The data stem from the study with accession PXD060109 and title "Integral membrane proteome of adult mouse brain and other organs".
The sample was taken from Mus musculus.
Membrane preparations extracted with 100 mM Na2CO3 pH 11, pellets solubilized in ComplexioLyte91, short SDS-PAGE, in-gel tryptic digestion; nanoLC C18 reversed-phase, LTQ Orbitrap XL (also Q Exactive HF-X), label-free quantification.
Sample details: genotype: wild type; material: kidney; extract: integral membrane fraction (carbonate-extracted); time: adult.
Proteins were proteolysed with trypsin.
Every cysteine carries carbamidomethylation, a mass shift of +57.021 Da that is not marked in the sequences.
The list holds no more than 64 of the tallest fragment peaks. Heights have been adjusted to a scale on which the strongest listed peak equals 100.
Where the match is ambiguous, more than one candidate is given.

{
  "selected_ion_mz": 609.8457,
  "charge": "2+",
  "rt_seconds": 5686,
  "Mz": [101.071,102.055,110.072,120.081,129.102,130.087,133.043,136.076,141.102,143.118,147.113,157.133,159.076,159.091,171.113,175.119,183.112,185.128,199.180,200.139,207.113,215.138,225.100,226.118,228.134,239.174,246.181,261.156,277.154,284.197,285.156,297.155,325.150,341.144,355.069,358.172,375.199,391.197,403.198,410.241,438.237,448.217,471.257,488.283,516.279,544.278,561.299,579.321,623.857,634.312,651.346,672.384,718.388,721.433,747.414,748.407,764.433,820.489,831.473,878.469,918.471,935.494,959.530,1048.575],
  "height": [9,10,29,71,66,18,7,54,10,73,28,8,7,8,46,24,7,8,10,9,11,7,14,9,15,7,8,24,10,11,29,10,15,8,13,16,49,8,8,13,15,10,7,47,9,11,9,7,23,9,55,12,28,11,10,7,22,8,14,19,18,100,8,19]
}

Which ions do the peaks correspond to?
ion	m/z
y1 +K	147.113
y2 +N	261.156
y3 +N	375.199
y4 +L	488.283
y5 +Y	651.346
y6 +L	764.433
y7 +N	878.469
y8 +G	935.494
y9 +I	1048.575
b2 +GL	171.113
b3 +I	284.197
y1-H2O	129.102
y1-NH3	130.087
y3-NH3	358.172
y4-NH3	471.257
y8-NH3	918.471
y9-NH3^2	516.279
b5-NH3	438.237
a2	143.118
NL-CO internal	200.139
NL internal	228.134
LY internal	277.154
IGN internal	285.156
NLY internal	391.197
GNLY internal	448.217
imm Y	136.076

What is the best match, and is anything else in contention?
* GLIGNLYLNNK, 0.99